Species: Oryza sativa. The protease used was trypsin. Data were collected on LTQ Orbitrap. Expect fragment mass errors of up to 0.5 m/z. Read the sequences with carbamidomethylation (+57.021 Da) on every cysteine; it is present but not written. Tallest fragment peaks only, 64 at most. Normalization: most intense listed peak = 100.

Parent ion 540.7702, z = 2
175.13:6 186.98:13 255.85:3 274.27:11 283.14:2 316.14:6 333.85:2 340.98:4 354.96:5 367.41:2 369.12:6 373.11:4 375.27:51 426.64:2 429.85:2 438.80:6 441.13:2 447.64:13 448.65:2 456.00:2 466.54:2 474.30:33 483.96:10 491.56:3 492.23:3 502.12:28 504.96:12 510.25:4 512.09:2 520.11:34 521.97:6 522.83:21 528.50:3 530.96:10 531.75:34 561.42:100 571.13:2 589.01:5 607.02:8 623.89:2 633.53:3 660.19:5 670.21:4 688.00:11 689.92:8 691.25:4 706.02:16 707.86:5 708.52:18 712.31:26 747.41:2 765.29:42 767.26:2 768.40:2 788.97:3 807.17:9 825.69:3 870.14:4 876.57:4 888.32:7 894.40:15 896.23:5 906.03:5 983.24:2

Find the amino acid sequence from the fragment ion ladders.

The uncharged mass of the precursor at m/z 540.7702 (2+) is 1079.526 Da.

y ions, from the C-terminus, starting at water plus a proton (19.018):
y1 175.13: +156.11 = R
y2 274.27: +99.14 = V
y3 375.27: +101.00 = T
y4 474.30: +99.03 = V
y5 561.42: +87.12 = S
y6 708.52: +147.10 = F
y7 765.29: +56.77 = G
y8 894.40: +129.11 = E
Delta mass, final y ion to intact peptide (MH+): 186.13 = possibly W, or A + D, or E + G, or S + V

The b ladder begins at 1.007 (a proton) and is read from the N-terminus:
b(n) 186.98: +185.97 = possibly W, or A + D, or E + G, or S + V
b(n) 316.14: +129.16 = E
b(n) 373.11: +56.97 = G
b(n) 520.11: +147.00 = F
b(n) 607.02: +86.91 = S
b(n) 706.02: +99.00 = V
b(n) 807.17: +101.15 = T
Last b ion to MH+ minus water: 255.35 = possibly R + V

So far the sequence reads <185.97>EGFSVTVR, with masses in place of the unread parts.

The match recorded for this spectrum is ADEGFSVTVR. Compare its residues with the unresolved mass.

185.97 = AD (calculated 186.064)
The whole peptide comes to 1079.525 Da, against 1079.526 measured.

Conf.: 99%
Assigned peaks:
m/z 175.13: y1
m/z 274.27: y2
m/z 375.27: y3
m/z 474.30: y4
m/z 561.42: y5
m/z 708.52: y6
m/z 765.29: y7
m/z 894.40: y8
m/z 447.64: y8++
m/z 186.98: b2
m/z 316.14: b3
m/z 373.11: b4
m/z 520.11: b5
m/z 607.02: b6
m/z 706.02: b7
m/z 807.17: b8
m/z 691.25: y6-NH3
m/z 747.41: y7-H2O
m/z 502.12: b5-H2O
m/z 589.01: b6-H2O
m/z 888.32: b9-H2O
m/z 531.75: precursor-H2O++